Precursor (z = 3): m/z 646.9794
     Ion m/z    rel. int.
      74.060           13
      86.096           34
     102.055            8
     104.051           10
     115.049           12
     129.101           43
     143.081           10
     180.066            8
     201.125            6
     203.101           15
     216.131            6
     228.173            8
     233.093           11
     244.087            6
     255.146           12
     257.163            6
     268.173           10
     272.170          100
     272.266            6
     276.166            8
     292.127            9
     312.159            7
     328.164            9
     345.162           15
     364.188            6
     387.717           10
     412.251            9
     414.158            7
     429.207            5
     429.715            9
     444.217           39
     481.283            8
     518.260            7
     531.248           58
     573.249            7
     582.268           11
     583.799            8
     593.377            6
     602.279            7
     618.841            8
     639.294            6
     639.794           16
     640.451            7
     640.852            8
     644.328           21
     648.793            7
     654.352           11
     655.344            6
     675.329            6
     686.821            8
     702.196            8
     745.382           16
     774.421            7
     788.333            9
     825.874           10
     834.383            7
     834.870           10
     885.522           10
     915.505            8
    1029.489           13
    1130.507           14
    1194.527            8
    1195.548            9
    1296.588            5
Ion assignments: {"272.170": "y2 +PR", "444.217": "y4 +GD", "531.248": "y5 +S", "644.328": "y6 +I", "745.382": "y7 +T", "276.166": "b2 +FK", "1194.527": "b12", "834.383": "b17++", "255.146": "y2-NH3", "364.188": "y7-H2O++", "429.715": "y8-H2O++", "788.333": "y16-NH3++", "602.279": "b6-H2O", "345.162": "b7-H2O++", "639.294": "b13-H2O++", "639.794": "b13-NH3++", "825.874": "b17-NH3++", "115.049": "internal GG", "233.093": "internal MT", "74.060": "immonium T", "86.096": "immonium L/I", "102.055": "immonium E", "104.051": "immonium M"}
Matches:
#1 FKAGESSLGGEMTISGDPR | 90%
Formula: C81H131N23O30S
Calculated monoisotopic mass: 1937.9153 Da
Precursor mass error: +0.6 ppm
Share of listed intensity explained: 54%
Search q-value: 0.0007
Protein's organism: Equus caballus
Neutral mass: 1937.916 Da

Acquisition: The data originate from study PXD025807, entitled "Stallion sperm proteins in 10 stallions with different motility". Sample origin: Equus caballus. Recorded for this sample: material: spermatozoa; method: reversed-phase UHPLC, positive ESI, Q-TOF, auto MS/MS, label-free. Digestion enzyme: trypsin. The fragments were produced by CID.